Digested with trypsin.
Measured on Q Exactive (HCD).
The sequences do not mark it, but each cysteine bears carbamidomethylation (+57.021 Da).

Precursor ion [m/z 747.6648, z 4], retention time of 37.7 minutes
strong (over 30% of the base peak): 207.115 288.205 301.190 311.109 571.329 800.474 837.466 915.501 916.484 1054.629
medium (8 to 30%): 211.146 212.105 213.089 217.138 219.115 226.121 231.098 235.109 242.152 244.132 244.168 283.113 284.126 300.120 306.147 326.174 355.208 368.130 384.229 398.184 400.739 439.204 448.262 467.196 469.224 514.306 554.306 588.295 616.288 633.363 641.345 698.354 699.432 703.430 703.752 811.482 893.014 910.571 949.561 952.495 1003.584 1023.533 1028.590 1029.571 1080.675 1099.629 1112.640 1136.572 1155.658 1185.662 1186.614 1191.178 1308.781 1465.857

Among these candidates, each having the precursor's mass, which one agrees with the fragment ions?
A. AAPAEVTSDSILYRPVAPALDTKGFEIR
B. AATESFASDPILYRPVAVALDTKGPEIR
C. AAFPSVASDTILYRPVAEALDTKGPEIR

B (AATESFASDPILYRPVAVALDTKGPEIR).

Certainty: firm
Matched peaks:
  226.12 b3-H2O
  242.15 int. AVA
  244.13 b3
  284.13 int. GPE
  288.21 y2
  300.12 int. SDP
  306.15 int. SFA
  326.17 int. DPI
  384.23 int. TKGP
  400.74 y7++
  514.31 y4
  554.31 y5-NH3
  571.33 y5
  699.43 y6
  703.43 y19+++
  800.47 y7
  811.48 y15++
  893.01 y16++
  915.50 y8
  949.56 y17++
  1028.59 y9
  1054.63 y19++
  1099.63 y10
  1155.66 y21++
  1191.18 y22++
  1465.86 y14